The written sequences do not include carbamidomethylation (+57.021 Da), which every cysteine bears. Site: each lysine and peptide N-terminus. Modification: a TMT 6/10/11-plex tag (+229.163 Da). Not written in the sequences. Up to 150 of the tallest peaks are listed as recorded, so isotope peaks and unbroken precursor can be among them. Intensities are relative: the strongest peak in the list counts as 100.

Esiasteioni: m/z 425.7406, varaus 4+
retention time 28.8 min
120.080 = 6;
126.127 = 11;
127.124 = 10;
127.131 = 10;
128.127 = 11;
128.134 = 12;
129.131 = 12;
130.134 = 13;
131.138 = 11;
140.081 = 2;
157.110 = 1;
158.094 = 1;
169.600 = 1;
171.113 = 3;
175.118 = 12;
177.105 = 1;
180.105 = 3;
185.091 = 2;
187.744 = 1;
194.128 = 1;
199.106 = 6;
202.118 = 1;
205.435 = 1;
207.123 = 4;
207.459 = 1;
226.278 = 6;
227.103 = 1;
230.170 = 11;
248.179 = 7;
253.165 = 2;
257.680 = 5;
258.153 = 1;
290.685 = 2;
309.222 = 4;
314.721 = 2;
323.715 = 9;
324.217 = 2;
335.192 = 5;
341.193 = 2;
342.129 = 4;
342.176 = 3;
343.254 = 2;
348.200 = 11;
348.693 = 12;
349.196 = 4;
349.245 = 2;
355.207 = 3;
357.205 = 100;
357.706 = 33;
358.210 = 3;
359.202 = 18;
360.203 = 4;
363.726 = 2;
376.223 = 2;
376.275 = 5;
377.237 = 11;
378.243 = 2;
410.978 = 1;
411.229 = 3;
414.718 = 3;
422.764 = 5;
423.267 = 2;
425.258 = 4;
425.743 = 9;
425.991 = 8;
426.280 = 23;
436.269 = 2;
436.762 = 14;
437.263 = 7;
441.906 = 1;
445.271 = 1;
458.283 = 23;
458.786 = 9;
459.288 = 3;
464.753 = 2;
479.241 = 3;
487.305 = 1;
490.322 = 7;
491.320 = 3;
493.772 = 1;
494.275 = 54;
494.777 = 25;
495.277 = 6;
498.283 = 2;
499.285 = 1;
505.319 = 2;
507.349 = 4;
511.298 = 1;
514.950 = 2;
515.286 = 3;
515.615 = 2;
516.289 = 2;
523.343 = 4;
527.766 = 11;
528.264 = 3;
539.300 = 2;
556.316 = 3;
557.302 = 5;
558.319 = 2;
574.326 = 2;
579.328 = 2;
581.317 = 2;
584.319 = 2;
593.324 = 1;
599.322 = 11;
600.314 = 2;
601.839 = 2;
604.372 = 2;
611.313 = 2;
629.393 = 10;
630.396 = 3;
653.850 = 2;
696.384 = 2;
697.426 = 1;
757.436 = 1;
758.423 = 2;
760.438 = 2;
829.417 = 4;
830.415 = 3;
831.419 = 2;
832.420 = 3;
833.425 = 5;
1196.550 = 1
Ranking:
1) FLRPEDPTRPSR	99%
Calculated monoisotopic mass: 1698.9368 Da; Error: -2.1 ppm; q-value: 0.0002; Organism: Homo sapiens
Fragment annotation:
120.080 → immonium F
126.127 → tag reporter
127.124 → tag reporter
127.131 → tag reporter
128.127 → tag reporter
128.134 → tag reporter
129.131 → tag reporter
130.134 → tag reporter
131.138 → tag reporter
158.094 → y1-NH3
171.113 → int(PT-CO)
175.118 → y1
180.105 → y3^2
185.091 → int(PS)
199.106 → int(PT)
227.103 → int(PE)
230.170 → whole tag
258.153 → y4^2
323.715 → b3^2
324.217 → b3^2 M+1
341.193 → y3-H2O
342.129 → int(PED)
342.176 → y3-NH3
348.200 → y6-H2O^2
348.693 → y6-NH3^2
349.196 → y6-NH3^2 M+1
349.245 → a1
355.207 → int(PTR)
357.205 → y6^2
357.706 → y6^2 M+1
358.210 → y6^2 M+2
359.202 → y3
360.203 → y3 M+1
363.726 → b4-NH3^2
377.237 → b1
378.243 → b1 M+1
414.718 → y7^2
425.743 → precursor^4
425.991 → precursor^4 M+1
436.762 → b5^2
437.263 → b5^2 M+1
441.906 → y11^3
479.241 → y8^2
490.322 → b2
494.275 → b6^2
494.777 → b6^2 M+1
495.277 → b6^2 M+2
498.283 → y4-NH3
499.285 → y4-NH3 M+1
527.766 → y9^2
528.264 → y9^2 M+1
584.319 → b8-H2O^2
593.324 → b8^2
599.322 → y5-NH3
629.393 → b3-NH3
630.396 → b3-NH3 M+1
653.850 → y11-NH3^2
696.384 → y6-NH3

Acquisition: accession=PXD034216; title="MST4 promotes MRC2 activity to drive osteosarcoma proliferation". The sample under study is from Homo sapiens. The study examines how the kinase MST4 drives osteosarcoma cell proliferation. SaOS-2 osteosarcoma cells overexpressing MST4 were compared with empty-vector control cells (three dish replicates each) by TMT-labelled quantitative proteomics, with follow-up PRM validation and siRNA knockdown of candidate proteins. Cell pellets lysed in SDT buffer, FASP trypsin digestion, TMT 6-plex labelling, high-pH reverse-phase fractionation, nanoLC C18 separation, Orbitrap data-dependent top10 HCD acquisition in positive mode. Sample conditions: strain: SaOS-2; material: osteosarcoma cells; tmt mix: MST4 overexpression and empty vector control, three replicates each. The protein sample was treated with trypsin for digestion. Spectra were acquired by HCD fragmentation; the instrument was Orbitrap Fusion.